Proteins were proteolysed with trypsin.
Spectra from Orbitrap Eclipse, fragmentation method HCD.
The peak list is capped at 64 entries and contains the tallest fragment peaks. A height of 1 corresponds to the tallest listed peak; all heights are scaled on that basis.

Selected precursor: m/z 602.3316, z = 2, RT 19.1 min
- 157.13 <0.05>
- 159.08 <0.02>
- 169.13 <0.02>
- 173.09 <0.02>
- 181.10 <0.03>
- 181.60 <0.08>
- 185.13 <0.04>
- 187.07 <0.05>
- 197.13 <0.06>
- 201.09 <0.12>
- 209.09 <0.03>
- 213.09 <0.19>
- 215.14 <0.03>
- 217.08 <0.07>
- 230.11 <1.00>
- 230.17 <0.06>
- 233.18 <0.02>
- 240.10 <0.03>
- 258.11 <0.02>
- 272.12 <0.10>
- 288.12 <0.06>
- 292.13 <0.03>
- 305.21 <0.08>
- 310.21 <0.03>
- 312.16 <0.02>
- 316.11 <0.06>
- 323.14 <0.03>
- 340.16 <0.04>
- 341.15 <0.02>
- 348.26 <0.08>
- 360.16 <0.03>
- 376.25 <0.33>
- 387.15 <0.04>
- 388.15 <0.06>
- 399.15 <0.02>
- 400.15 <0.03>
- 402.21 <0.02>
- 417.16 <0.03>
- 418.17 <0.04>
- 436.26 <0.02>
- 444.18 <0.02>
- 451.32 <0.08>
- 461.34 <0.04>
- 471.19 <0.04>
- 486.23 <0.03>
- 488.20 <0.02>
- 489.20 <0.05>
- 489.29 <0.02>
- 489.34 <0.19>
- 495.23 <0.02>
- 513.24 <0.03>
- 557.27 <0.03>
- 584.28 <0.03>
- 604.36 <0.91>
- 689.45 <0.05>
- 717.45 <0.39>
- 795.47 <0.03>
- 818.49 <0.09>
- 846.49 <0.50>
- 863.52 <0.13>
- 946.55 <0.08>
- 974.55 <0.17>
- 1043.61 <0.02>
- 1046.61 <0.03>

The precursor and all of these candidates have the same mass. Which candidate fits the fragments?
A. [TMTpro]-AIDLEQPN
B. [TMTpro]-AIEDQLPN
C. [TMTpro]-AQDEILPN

A = [TMTpro]-AIDLEQPN. Matched b and y ions by option: 7 for A, 4 for B and 3 for C.

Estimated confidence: very strong
Peak assignments:
213.09 → y(2)-NH3
230.11 → y(2)
240.10 → internal EQ-H2O
258.11 → internal EQ
305.21 → intact tag
340.16 → y(3)-H2O
341.15 → y(3)-NH3
348.26 → a(1)
376.25 → b(1)
461.34 → a(2)
489.34 → b(2)
604.36 → b(3)
689.45 → a(4)
717.45 → b(4)
818.49 → a(5)
846.49 → b(5)
946.55 → a(6)
974.55 → b(6)